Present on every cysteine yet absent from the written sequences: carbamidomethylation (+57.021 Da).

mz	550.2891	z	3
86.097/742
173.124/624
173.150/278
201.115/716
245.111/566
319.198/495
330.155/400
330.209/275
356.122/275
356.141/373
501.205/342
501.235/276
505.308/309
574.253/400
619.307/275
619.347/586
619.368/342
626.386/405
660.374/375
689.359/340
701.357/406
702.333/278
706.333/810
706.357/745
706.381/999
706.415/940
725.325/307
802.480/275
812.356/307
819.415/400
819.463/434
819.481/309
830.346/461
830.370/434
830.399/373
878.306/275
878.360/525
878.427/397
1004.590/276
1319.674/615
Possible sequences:
1. SLEPM[+15.9949]AGQLSNSVATK	secure, 99%
Mods: oxidation on M5
Formula: C68H117N19O26S
Error: +19.2 ppm
Explained intensity: 39%
Bonds covered: 8 of 15
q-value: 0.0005
Residues whose order the peaks leave open: S1-E3, P4-M5, A6-G7, S12-V13, A14-K16
Fragment ions: [(319.20, "y3"), (505.31, "y5"), (619.35, "y6"), (706.38, "y7"), (819.46, "y8"), (1319.67, "y13"), (330.16, "b3"), (574.25, "b5"), (702.33, "b7"), (830.37, "b8"), (689.36, "y7-NH3"), (812.36, "b8-H2O"), (173.12, "a2"), (86.10, "Imm-L/I")]

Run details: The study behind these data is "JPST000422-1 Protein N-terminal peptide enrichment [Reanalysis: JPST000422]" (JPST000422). Sample details: run type: fraction series; organism: Homo sapiens; strain: HEK293T; material: cells; extract: TrypN digest, SCX salt gradient fractionation; fraction: SCX fraction 17. For digestion, trypsin was used. The experiment used Orbitrap Fusion Lumos as its mass spectrometer.